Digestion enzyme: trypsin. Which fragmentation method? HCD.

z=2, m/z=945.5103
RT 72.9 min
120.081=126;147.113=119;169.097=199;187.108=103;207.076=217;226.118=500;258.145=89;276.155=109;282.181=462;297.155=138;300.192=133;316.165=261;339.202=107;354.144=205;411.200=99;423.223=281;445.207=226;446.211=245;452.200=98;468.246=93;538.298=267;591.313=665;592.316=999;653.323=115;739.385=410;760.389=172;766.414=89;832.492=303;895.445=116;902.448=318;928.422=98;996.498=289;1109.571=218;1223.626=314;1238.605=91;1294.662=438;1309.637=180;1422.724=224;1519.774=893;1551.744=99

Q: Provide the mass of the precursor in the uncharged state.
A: Mass (neutral) 1889.006 Da, computed as (m/z − 1.00728) × 2.

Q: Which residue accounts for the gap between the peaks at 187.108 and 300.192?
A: The spacing comes out at 113.084. That corresponds to leucine or isoleucine (L/I), residue mass 113.084.

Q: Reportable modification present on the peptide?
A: Modifications to report: none.

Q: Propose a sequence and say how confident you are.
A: VSLAPQANLTELDIYSR (0.90)

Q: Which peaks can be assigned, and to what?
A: y13+ 1519.774, b3-H2O+ 282.181, y11+ 1294.662, y10+ 1223.626, y8+ 996.498, y4+ 538.298, y12+ 1422.724, b2-H2O+ 169.097, y13++ 760.389, APQ internal 297.155, b3+ 300.192, y7+ 895.445, y5+ 653.323, b2+ 187.108, PQAN internal 411.200, y6+ 766.414

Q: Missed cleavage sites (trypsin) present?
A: None present.

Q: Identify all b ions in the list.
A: b2 and b3.

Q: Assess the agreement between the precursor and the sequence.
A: Computed m/z 945.5020, giving +8.8 ppm error.

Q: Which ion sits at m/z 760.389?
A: The annotation at m/z 760.389 is y13++, which stands for the last 13 residues (PQANLTELDIYSR), charge 2+.